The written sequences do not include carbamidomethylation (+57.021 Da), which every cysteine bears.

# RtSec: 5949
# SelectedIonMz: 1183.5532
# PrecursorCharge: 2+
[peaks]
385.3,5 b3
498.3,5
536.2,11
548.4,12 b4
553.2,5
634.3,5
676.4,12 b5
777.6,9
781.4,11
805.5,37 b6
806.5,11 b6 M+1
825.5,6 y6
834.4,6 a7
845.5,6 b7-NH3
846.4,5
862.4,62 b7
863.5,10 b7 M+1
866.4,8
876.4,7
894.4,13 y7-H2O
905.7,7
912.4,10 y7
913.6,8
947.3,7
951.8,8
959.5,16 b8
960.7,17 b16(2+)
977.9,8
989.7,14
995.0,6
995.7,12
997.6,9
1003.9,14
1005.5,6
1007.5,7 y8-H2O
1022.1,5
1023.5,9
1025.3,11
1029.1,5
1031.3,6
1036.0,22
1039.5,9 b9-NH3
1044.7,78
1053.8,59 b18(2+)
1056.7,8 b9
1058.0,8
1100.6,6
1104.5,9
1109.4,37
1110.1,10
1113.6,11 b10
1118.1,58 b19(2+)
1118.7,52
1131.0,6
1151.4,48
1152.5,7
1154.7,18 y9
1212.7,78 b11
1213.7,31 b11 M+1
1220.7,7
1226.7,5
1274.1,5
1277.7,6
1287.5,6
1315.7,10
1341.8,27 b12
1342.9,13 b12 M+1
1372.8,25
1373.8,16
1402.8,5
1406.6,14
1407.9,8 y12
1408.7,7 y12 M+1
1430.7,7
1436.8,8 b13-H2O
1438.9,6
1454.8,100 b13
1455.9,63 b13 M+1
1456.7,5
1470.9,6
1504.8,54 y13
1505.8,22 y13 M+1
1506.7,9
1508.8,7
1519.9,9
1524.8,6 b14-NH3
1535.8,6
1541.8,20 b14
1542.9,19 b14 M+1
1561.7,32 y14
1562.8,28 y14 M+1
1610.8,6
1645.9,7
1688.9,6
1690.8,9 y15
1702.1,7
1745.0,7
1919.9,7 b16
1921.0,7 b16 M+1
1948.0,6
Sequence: RLDYQEGPPGVEISCW(diox)SVEL (confidence 0.90)
Mods: dioxidation on W16
Chemical formula: C103H156N26O36S
Mass error: +0.9 ppm
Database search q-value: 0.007
Protein match: Inter-alpha-trypsin inhibitor heavy chain H4 (ITIH4, Q14624)
Protein positions: 911-930
Protein's organism: Homo sapiens
Residues the ladder does not order: R1-D3, C15-W16, S17-V18

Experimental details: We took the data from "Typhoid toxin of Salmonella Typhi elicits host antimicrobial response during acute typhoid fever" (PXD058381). Sampled organism(s): Homo sapiens. Proteolysis was carried out with trypsin. Data were collected with CID fragmentation on LTQ Orbitrap Elite. Low-resolution MS/MS; allow 0.5 m/z on fragment masses.